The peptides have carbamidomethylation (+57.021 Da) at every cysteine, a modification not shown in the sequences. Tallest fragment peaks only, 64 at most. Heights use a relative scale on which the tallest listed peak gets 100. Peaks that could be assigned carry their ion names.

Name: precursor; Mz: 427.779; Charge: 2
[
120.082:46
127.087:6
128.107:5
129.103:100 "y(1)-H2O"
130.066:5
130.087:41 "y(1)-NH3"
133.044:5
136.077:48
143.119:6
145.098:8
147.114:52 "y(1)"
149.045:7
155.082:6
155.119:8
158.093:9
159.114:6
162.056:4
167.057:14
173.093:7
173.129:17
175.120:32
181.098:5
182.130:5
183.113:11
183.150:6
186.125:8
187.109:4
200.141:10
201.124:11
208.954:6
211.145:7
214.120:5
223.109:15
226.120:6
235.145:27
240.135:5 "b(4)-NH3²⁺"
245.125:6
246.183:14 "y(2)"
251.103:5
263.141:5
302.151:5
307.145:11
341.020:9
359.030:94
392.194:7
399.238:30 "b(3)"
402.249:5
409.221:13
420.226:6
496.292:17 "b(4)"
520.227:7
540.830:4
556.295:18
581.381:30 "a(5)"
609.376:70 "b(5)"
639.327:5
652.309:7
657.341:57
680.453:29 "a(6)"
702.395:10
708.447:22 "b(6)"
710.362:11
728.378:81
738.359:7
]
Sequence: RIEPLVK
P(correct): 85%
Competing matches: none
PTMs: none; Formula: C39H71N11O10; Calculated monoisotopic mass: 853.5385 Da; Share of listed intensity explained: 36%; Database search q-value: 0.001; Residues whose order the peaks leave open: R1-E3

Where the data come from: Sampled organism(s): Arabidopsis thaliana. Conditions of this sample: strain: Col-0; genotype: wild type; material: seedlings (cotyledons); treatment: lincomycin; time: 6 days after sowing; extract: soluble protein fraction. The sample was digested using trypsin. The peptides were measured on Q Exactive.